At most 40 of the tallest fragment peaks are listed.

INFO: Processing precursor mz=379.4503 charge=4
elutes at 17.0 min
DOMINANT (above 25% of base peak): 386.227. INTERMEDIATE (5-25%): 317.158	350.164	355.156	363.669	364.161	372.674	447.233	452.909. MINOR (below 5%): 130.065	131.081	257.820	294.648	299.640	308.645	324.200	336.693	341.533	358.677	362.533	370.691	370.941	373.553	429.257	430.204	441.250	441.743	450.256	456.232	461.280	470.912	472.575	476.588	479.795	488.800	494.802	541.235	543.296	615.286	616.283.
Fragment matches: 386.227 -> y_7^2+, 257.820 -> y_7^3+, 450.256 -> y_8^2+ +Q, 543.296 -> y_9^2+ +W, 362.533 -> y_9^3+, 452.909 -> y_11^3+ +RD, 476.588 -> y_12^3+ +A, 430.204 -> b_4, 616.283 -> b_5 +W, 308.645 -> b_5^2+, 372.674 -> b_6^2+ +Q, 441.250 -> y_8-H2O^2+, 441.743 -> y_8-NH3^2+, 299.640 -> b_5-H2O^2+, 363.669 -> b_6-H2O^2+, 364.161 -> b_6-NH3^2+, 131.081 -> a_2
Top candidate: SARDWQPANKRSV (0.90)
Formula: C64H103N23O20; Theoretical neutral mass: 1513.7750 Da; Precursor error: -1.9 ppm; Backbone bonds with an ion: 5 of 12; Protein's organism: Chlamydomonas reinhardtii; Residues the ladder does not order: R3-D4, P7-V13

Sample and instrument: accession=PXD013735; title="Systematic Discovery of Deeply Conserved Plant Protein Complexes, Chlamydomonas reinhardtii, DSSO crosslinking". Taxon: Chlamydomonas reinhardtii. Native lysate fractionated on BioSep SEC-s-4000; fractions crosslinked with 0.5 mM DSSO for 1 h, ultrafiltered, reduced/alkylated, digested with trypsin or chymotrypsin, C18 desalted; Orbitrap Fusion Lumos, 135 min data-dependent MS2 (CID) and MS3 (HCD) crosslink method. The sample: run type: fraction series; strain: UTEX 90; material: whole-cell native extract; treatment: DSSO crosslinking (0.5 mM, 1 hour); extract: size exclusion chromatography fraction of native extract; fraction: SEC fraction 16. The peptides result from digestion with chymotrypsin. How were the spectra acquired? On Orbitrap Fusion Lumos, using CID.